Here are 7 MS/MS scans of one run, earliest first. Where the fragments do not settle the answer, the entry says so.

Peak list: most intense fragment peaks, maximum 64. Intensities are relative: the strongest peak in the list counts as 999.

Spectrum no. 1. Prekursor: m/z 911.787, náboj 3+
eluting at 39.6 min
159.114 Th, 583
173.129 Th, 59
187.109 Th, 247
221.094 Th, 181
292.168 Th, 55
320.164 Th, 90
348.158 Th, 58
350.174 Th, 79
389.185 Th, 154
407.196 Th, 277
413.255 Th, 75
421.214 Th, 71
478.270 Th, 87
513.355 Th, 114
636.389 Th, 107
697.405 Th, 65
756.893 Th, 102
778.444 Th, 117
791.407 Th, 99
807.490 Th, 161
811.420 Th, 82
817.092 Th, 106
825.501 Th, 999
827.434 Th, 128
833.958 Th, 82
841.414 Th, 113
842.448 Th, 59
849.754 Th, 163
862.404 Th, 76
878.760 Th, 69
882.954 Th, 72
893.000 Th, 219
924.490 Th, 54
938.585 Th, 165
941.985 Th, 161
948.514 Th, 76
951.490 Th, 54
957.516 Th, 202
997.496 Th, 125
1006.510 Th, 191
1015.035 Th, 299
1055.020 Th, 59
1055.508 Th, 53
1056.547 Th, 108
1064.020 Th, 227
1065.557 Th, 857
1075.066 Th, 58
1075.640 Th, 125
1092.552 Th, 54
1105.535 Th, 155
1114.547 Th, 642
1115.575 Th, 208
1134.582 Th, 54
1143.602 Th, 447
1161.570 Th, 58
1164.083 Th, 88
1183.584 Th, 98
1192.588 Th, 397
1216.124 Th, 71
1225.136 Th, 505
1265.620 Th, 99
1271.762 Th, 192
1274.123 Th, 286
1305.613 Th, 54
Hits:
  SVYGVTDETQSQS[Phospho]PVHIPSQPIRK: 0.80
  SVYGVTDETQS[Phospho]QSPVHIPSQPIRK: 0.15
The peaks do not settle the modification site.
Assigned peaks (top candidate):
* 825.50 = y7
* 1065.56 = y19-H3PO4++
* 1114.55 = y19++
* 159.11 = a2
* 1225.14 = y22-H3PO4++
* 1143.60 = y21-H3PO4++
* 1192.59 = y21++
* 1015.04 = y18-H3PO4++
* 1274.12 = y22++
* 407.20 = b4
* 187.11 = b2
* 1064.02 = y18++
* 893.00 = y16-H3PO4++
* 957.52 = y17-H3PO4++
* 1271.76 = y11
* 1006.51 = y17++
* 221.09 = internal YG
* 938.59 = y8
* 849.75 = y22+++
* 941.99 = y16++
* 807.49 = y7-H2O
* 1105.54 = y19-H2O++
* 389.19 = b4-H2O
* 827.43 = y14++
* 997.50 = y17-H2O++
* 1075.64 = y9
* 778.44 = y14-H3PO4++
* 513.36 = y4
* 636.39 = y11++
* 1265.62 = y22-NH3++
* 1183.58 = y21-H2O++
* 320.16 = internal VYG
* 1164.08 = y20++
* 350.17 = b3
* 413.26 = y7++
* 882.95 = y15-NH3++
* 421.21 = internal YGVT
* 1055.02 = y18-H2O++
* 1055.51 = y18-NH3++

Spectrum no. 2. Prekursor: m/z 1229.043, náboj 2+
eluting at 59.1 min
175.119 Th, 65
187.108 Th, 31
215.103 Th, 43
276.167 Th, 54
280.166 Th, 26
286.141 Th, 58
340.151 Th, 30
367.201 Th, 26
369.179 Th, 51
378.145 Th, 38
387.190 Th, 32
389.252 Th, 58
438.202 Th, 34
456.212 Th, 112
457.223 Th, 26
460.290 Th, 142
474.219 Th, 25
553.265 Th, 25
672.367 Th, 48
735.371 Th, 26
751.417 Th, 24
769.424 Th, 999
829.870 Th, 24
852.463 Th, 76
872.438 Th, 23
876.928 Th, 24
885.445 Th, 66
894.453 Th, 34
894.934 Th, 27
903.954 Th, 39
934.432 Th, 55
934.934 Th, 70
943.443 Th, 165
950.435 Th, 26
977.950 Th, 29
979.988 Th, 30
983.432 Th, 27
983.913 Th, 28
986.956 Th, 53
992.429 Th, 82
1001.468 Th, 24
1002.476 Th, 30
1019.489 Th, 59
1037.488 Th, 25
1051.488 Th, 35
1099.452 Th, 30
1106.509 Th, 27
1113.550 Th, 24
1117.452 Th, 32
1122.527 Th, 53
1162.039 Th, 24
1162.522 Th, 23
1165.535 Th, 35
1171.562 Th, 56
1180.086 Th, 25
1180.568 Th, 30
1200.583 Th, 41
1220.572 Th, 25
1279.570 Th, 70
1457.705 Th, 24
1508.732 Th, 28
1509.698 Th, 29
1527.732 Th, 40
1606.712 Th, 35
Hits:
  DVATSPIS[Phospho]PTENNTT[Phospho]PPDALTR: 0.98
Assigned peaks:
* 769.42 = y7
* 943.44 = y17-H3PO4++
* 460.29 = y4
* 456.21 = b5-H2O
* 992.43 = y17++
* 852.46 = y8-H3PO4
* 1279.57 = y11
* 175.12 = y1
* 389.25 = y3
* 286.14 = b3
* 276.17 = y2
* 1122.53 = y21-H3PO4++
* 986.96 = y18-H3PO4++
* 369.18 = b4-H2O
* 672.37 = y6
* 215.10 = b2
* 378.15 = internal PIS[Phospho]
* 1165.54 = y10
* 1051.49 = y9
* 1606.71 = y14
* 387.19 = b4
* 187.11 = a2
* 1508.73 = y14-H3PO4
* 983.91 = y17-NH3++
* 983.43 = y17-H2O++
* 950.44 = y8
* 474.22 = b5
* 1037.49 = y19-H3PO4++
* 553.27 = b6-H2O
* 751.42 = y7-H2O
* 1162.52 = y21-H2O++

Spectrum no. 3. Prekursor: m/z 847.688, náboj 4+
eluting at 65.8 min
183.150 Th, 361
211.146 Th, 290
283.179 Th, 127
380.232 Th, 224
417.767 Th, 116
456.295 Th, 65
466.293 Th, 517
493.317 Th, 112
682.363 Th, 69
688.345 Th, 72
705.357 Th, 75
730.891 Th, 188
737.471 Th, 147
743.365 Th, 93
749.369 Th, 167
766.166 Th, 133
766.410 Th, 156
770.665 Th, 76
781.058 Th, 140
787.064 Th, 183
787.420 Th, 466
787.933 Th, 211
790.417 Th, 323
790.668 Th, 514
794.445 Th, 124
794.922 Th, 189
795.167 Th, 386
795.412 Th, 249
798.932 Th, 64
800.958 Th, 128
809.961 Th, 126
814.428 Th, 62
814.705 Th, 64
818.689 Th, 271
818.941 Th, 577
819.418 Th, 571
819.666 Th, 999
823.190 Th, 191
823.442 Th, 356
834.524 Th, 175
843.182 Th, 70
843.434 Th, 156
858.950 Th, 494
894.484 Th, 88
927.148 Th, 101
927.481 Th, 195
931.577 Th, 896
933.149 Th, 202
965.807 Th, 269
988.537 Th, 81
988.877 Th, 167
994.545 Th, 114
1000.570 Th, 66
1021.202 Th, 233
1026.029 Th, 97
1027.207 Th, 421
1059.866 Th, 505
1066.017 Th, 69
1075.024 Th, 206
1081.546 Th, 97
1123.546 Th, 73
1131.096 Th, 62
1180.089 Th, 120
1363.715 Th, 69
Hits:
  LPPGKPGVGDVSRPFS[Phospho]PPIHSSS[Phospho]PPPIAPLAR: 0.45
  LPPGKPGVGDVSRPFS[Phospho]PPIHS[Phospho]SSPPPIAPLAR: 0.30
  LPPGKPGVGDVS[Phospho]RPFSPPIHSSS[Phospho]PPPIAPLAR: 0.05
The peaks do not settle the modification site.
Assigned peaks (top candidate):
* 819.67 = y31++++ 13C
* 931.58 = y9
* 819.42 = y31++++
* 466.29 = y9++
* 1059.87 = y30+++
* 858.95 = y16++
* 183.15 = a2
* 823.44 = precursor-H3PO4++++ 13C
* 211.15 = b2
* 965.81 = y27+++
* 380.23 = internal PPGK
* 823.19 = precursor-H3PO4++++
* 834.52 = y8
* 843.43 = precursor-NH3++++
* 737.47 = y7
* 283.18 = internal PGK
* 809.96 = y16-H3PO4++
* 1180.09 = b23-H3PO4++
* 417.77 = y8++
* 493.32 = b5
* 1081.55 = y10-NH3
* 705.36 = y13++
* 843.18 = precursor-H2O++++
* 456.30 = y4

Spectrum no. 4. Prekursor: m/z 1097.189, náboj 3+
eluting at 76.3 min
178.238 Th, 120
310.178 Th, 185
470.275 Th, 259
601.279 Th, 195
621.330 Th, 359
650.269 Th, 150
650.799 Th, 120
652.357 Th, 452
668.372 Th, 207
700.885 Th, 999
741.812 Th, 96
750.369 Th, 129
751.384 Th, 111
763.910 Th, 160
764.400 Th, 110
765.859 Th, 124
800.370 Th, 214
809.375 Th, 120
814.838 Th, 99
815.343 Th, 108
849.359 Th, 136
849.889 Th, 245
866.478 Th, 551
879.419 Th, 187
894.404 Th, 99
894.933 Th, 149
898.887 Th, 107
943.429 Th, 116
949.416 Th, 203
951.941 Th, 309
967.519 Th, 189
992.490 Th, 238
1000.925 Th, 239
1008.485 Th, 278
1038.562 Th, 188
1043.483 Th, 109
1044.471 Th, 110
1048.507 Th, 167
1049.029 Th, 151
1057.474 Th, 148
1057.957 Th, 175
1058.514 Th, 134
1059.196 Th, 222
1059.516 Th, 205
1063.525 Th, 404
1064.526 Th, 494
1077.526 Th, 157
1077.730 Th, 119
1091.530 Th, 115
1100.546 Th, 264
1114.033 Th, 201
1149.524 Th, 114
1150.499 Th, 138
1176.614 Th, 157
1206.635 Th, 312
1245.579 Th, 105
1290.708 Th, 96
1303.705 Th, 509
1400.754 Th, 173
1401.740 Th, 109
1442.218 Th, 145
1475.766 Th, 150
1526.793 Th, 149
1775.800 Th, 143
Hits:
  S[Phospho]PGAFDM[Oxidation]SGVGGSLAESVGSPPPAATPTPTPPTR: 0.45
  SPGAFDM[Oxidation]SGVGGSLAESVGS[Phospho]PPPAATPTPTPPTR: 0.10
The peaks do not settle the modification site.
Assigned peaks (top candidate):
* 700.89 = y14++
* 866.48 = y8
* 1303.71 = y13
* 1064.53 = precursor-H3PO4+++
* 652.36 = y13++
* 1206.64 = y12
* 470.28 = y4
* 668.37 = y6
* 967.52 = y9
* 1038.56 = y10
* 1400.75 = y14
* 763.91 = y16-H2O++
* 1526.79 = y16-H2O
* 764.40 = y16-NH3++

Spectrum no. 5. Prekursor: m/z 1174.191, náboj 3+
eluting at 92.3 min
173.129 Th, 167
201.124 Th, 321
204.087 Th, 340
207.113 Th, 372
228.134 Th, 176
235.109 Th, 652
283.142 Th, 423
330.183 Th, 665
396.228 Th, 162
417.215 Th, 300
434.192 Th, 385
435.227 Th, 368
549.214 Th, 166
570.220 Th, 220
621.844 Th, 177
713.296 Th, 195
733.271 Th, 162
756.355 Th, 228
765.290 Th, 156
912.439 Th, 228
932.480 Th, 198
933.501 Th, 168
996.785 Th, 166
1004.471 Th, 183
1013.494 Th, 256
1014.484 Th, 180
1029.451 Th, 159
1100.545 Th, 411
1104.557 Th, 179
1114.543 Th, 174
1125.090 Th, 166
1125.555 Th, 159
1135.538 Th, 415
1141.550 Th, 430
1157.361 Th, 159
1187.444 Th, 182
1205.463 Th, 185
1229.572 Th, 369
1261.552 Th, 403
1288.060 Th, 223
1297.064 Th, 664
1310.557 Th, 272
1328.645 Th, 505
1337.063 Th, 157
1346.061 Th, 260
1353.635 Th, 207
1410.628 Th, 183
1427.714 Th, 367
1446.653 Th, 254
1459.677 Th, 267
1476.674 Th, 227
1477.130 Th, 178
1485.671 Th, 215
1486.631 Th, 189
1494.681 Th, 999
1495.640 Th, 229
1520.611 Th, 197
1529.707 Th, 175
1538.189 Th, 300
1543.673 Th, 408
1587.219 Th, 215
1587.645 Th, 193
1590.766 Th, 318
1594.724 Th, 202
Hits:
  FSISPANIASFSLTHLTDSDIEQGGS[Phospho]SEDGDKD: 0.75
  FSISPANIASFSLTHLTDSDIEQGGSS[Phospho]EDGDKD: 0.10
The peaks do not settle the modification site.
Assigned peaks (top candidate):
* 1494.68 = y29-H3PO4++
* 330.18 = b3-H2O
* 1297.06 = y25-H3PO4++
* 235.11 = b2
* 283.14 = internal PAN
* 1100.55 = b21-H2O++
* 1543.67 = y29++
* 1261.55 = y24-H3PO4++
* 434.19 = y4
* 207.11 = a2
* 435.23 = b4
* 201.12 = internal SI
* 417.22 = b4-H2O
* 1538.19 = y30-H3PO4++
* 1310.56 = y24++
* 1346.06 = y25++
* 1594.72 = y31-H3PO4++
* 1520.61 = y15-H3PO4
* 1486.63 = y28-NH3++
* 1205.46 = y12-H3PO4
* 1410.63 = y27-H3PO4++
* 228.13 = internal NI
* 173.13 = internal SI-CO
* 549.21 = y5
* 396.23 = internal PANI
* 1157.36 = y11-NH3
* 1337.06 = y25-H2O++
* 765.29 = y7

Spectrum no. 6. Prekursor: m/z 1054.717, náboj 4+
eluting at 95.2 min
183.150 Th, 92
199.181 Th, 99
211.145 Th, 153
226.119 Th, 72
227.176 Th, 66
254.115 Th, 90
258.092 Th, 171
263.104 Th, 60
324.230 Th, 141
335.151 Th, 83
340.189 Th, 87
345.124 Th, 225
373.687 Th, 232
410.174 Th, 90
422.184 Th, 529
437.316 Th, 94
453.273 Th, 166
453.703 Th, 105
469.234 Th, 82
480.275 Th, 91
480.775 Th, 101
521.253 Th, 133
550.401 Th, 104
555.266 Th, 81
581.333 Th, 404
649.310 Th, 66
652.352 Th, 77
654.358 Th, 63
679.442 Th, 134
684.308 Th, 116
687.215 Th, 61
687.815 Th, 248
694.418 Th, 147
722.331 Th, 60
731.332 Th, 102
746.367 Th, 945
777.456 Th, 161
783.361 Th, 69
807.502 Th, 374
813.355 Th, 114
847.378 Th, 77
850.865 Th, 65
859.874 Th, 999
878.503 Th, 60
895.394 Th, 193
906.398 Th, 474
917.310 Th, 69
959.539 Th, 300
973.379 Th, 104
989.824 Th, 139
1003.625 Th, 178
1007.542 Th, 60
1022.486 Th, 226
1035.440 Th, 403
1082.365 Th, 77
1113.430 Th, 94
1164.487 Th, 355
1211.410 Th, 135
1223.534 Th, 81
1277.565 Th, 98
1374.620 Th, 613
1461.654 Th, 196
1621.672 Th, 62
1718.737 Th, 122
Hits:
  LIPLLEQPVTEDDS[Phospho]EEEFFDAPC[Carbamidomethyl]SPLEEC[Carbamidomethyl]PQVSC[Carbamidomethyl]R: 0.75
  LIPLLEQPVT[Phospho]EDDSEEEFFDAPC[Carbamidomethyl]SPLEEC[Carbamidomethyl]PQVSC[Carbamidomethyl]R: 0.20
The peaks do not settle the modification site.
Assigned peaks (top candidate):
* 859.87 = y14++
* 746.37 = y6
* 1374.62 = y11
* 422.18 = y3
* 906.40 = y7
* 581.33 = internal PLLEQ
* 1035.44 = y8
* 807.50 = b7
* 1164.49 = y9
* 687.82 = y11++
* 373.69 = y6++
* 345.12 = internal PC[Carbamidomethyl]S
* 1461.65 = y12
* 895.39 = y15++
* 1003.63 = b9
* 258.09 = internal PC[Carbamidomethyl]
* 453.27 = internal PLLE
* 211.15 = internal IP
* 324.23 = b3
* 679.44 = b6
* 521.25 = y4
* 1718.74 = y14
* 684.31 = internal PC[Carbamidomethyl]SPLE
* 453.70 = y7++
* 550.40 = b5
* 731.33 = y12++
* 199.18 = a2
* 1277.57 = y10
* 437.32 = b4
* 183.15 = internal IP-CO
* 410.17 = internal FFD
* 340.19 = internal PLE
* 335.15 = y2
* 469.23 = internal PLEE
* 555.27 = internal PC[Carbamidomethyl]SPL
* 226.12 = internal QP
* 227.18 = b2
* 649.31 = y5
* 850.87 = y14-H2O++
* 1621.67 = y13
* 263.10 = internal FD
* 722.33 = y12-H2O++

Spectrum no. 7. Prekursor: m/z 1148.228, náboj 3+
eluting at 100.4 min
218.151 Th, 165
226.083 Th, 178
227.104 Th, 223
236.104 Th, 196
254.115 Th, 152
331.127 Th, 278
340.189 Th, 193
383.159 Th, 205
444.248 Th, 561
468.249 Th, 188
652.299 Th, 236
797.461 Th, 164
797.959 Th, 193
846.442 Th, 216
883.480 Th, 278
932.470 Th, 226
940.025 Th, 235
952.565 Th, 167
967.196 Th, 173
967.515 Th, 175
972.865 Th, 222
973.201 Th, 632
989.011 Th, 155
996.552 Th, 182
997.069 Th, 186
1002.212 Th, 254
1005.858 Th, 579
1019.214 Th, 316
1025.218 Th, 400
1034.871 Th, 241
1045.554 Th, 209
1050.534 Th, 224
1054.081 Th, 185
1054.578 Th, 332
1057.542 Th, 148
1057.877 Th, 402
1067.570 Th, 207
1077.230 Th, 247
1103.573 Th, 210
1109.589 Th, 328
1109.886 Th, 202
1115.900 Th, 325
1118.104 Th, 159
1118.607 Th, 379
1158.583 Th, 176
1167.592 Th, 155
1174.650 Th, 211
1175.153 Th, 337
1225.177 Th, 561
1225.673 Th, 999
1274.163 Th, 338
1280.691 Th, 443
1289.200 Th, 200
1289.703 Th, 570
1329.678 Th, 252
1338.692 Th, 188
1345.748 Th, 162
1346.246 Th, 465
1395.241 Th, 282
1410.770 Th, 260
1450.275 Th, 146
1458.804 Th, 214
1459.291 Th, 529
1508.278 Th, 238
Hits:
  SSSS[Phospho]PELQTLQDILGDLGDKIDIGRLS[Phospho]PEAK: 0.45
  S[Phospho]SSSPELQTLQDILGDLGDKIDIGRLS[Phospho]PEAK: 0.35
  SS[Phospho]SSPELQTLQDILGDLGDKIDIGRLS[Phospho]PEAK: 0.10
  SSS[Phospho]SPELQTLQDILGDLGDKIDIGRLS[Phospho]PEAK: 0.05
The peaks do not settle the modification site.
Assigned peaks (top candidate):
* 1225.67 = y23-H3PO4++ 13C
* 1289.70 = y24-H3PO4++ 13C
* 444.25 = y4
* 1225.18 = y23-H3PO4++
* 1346.25 = y25-H3PO4++ 13C
* 1118.61 = y21-H3PO4++ 13C
* 1274.16 = y23++
* 1175.15 = y22-H3PO4++ 13C
* 1054.58 = y20-H3PO4++ 13C
* 883.48 = y17-H3PO4++
* 331.13 = b4-H3PO4
* 1329.68 = y24-NH3++
* 940.03 = y18-H3PO4++
* 932.47 = y17++
* 1050.53 = y9
* 846.44 = y15++
* 1458.80 = y27-H3PO4++
* 1174.65 = y22-H3PO4++
* 1045.55 = y19++
* 1289.20 = y24-H3PO4++
* 340.19 = internal PEL
* 797.96 = y15-H3PO4++ 13C
* 468.25 = internal PELQ
* 1054.08 = y20-H3PO4++
* 1158.58 = y21-NH3++
* 952.57 = y9-H3PO4
* 218.15 = y2
* 797.46 = y15-H3PO4++
* 1345.75 = y25-H3PO4++
* 1118.10 = y21-H3PO4++
* 989.01 = y18++

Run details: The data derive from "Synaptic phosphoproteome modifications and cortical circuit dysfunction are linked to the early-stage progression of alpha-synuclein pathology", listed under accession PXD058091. The sample derives from Mus musculus. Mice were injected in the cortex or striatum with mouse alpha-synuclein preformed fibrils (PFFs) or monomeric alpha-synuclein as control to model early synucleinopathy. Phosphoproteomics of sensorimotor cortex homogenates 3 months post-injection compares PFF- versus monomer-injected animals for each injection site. Sample conditions: strain: C57; material: sensorimotor cortex homogenate; treatment: alpha-synuclein preformed fibrils; time: 3 months post-injection; extract: phosphopeptide enrichment (PolyMAC). Enzymatic digestion was performed using trypsin. The measurements used Orbitrap Fusion Lumos as the mass spectrometer and HCD for fragmentation.